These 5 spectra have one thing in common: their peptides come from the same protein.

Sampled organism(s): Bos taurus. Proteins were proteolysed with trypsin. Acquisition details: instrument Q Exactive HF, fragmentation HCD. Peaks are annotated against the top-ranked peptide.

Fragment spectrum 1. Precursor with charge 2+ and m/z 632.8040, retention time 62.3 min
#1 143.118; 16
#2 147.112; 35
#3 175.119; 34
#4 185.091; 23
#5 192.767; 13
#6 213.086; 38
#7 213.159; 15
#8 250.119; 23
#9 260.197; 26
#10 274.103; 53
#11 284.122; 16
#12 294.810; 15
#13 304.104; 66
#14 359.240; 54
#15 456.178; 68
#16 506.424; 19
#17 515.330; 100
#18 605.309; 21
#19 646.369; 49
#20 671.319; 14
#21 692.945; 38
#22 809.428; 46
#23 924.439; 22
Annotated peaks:
515.330: y5
456.178: b5
359.240: y3
274.103: int(TGD)
646.369: y6
809.428: y7
175.119: y1
284.122: b3
Candidate peptides:
  (pyro)-QATGDYMGVALR (confidence 99%)

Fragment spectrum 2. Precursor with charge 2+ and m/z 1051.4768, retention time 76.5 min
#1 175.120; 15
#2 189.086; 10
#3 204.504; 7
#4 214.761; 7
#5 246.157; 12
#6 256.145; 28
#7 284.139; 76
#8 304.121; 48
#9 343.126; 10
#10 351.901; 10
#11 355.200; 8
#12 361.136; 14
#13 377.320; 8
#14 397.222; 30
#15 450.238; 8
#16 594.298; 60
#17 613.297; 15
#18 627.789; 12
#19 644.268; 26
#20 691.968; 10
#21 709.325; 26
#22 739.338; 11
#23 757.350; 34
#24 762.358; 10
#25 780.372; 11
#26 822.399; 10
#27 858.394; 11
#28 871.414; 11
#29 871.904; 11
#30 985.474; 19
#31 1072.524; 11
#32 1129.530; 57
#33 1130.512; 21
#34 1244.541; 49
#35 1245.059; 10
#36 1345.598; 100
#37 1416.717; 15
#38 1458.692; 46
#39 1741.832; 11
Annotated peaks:
1345.598: y13
284.139: int(PW)
594.298: y6
1129.530: y11
1244.541: y12
1458.692: y14
757.350: b7
397.222: int(PWL)
256.145: int(PW-CO)
644.268: b6
709.325: y7
985.474: y9
613.297: int(PWLTD)
175.120: y1
361.136: b4
246.157: y2
739.338: b7-H2O
1741.832: y16
1072.524: y10
871.414: y16^2
858.394: b8
343.126: b4-H2O
189.086: b2
822.399: y8
450.238: y4
Candidate peptides:
  STGDPWLTDGSYLDGSGFAR (confidence 99%)

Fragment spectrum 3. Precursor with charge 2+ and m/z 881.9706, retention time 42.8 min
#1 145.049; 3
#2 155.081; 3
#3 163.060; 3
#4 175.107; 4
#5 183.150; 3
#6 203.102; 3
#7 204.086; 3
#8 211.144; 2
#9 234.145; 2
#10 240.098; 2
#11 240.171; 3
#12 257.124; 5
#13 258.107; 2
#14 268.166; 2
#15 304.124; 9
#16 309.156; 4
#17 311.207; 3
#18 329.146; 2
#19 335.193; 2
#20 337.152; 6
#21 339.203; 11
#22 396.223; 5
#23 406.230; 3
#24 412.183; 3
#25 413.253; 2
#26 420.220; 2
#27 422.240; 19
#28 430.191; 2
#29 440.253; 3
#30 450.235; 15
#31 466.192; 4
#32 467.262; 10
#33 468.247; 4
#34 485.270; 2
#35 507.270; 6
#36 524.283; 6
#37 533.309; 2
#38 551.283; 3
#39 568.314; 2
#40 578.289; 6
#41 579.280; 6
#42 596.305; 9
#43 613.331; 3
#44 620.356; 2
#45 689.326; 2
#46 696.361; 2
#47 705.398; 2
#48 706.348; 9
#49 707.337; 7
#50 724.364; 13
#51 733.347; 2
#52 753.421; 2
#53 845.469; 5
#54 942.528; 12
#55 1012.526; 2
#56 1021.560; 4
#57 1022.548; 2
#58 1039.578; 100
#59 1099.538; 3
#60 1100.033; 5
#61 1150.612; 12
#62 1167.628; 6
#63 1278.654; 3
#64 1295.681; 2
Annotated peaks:
1039.578: y10
450.235: b5-H2O
724.364: b7
942.528: y9
1150.612: y11-NH3
339.203: int(PLQ)
467.262: int(PLQQ)
596.305: b6
706.348: b7-H2O
707.337: b7-NH3
578.289: b6-H2O
579.280: b6-NH3
507.270: y5
337.152: b4-H2O
1167.628: y11
396.223: int(GPLQ)
257.124: int(QQ)
845.469: y8
468.247: b5
1021.560: y10-H2O
155.081: int(GP)
183.150: int(PL-CO)
440.253: a5
1278.654: y12-NH3
406.230: y4
533.309: int(PPPQL)
620.356: y6
268.166: int(GPL)
335.193: y3
211.144: int(PL)
1295.681: y12
753.421: y14^2
234.145: y2
1022.548: y10-NH3
240.098: b3-H2O
258.107: b3
Candidate peptides:
  EAGPLQQPPPQLTATSK (confidence 99%)

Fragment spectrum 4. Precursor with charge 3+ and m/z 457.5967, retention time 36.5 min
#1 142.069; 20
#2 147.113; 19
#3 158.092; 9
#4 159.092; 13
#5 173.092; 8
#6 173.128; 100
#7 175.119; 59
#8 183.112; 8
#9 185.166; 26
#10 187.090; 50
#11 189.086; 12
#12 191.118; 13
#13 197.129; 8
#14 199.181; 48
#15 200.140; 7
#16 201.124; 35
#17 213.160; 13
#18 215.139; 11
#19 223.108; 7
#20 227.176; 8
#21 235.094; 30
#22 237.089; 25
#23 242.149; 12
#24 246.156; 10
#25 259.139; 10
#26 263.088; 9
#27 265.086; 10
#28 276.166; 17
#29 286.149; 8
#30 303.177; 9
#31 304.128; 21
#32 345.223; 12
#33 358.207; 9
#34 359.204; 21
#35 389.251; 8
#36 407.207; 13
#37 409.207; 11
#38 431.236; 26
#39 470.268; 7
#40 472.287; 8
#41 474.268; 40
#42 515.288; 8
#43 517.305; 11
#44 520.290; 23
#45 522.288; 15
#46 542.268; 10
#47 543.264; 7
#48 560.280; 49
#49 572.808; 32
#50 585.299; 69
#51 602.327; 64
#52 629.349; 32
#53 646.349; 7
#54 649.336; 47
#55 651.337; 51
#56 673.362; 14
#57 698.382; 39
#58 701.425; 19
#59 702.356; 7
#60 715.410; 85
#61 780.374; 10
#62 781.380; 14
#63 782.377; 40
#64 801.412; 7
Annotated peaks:
175.119: y1
199.181: a2
629.349: y10^2
572.808: y9^2
276.166: y2
517.305: y4
259.139: y2-NH3
158.092: y1-NH3
389.251: y3
227.176: b2
515.288: y8^2
646.349: y5
Candidate peptides:
  LLDRVQEQLTR (confidence 99%)
Likely co-fragmented peptide: AERLDILEQQR, charge 3, m/z 457.58; its peaks: y2 303.177, y3 431.236, y4 560.280, b5 585.299, y5 673.362, b6 698.382

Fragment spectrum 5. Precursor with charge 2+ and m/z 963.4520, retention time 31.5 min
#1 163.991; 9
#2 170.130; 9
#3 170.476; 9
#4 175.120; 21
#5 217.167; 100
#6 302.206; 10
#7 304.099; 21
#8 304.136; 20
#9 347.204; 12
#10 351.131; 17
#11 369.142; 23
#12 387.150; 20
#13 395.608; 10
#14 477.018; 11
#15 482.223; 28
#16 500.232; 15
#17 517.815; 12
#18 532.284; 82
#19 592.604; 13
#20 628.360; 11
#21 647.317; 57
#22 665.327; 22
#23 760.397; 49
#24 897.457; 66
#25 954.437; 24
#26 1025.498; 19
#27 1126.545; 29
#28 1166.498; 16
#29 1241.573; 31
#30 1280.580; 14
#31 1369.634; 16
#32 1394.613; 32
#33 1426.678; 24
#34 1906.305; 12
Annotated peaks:
532.284: y5
897.457: y8
647.317: y6
760.397: y7
1394.613: b13
1241.573: y11
1126.545: y10
482.223: b5-H2O
954.437: precursor-H2O^2
1426.678: y13
369.142: b4-H2O
175.120: y1
387.150: b4
1025.498: y9
1166.498: b11
1369.634: y12
500.232: b5
347.204: y3
Candidate peptides:
  (pyro)-QTSSLGQDTQHLDGQATR (confidence 99%)

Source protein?
Laminin subunit alpha-5 (LAMA5, A0A3Q1MA79).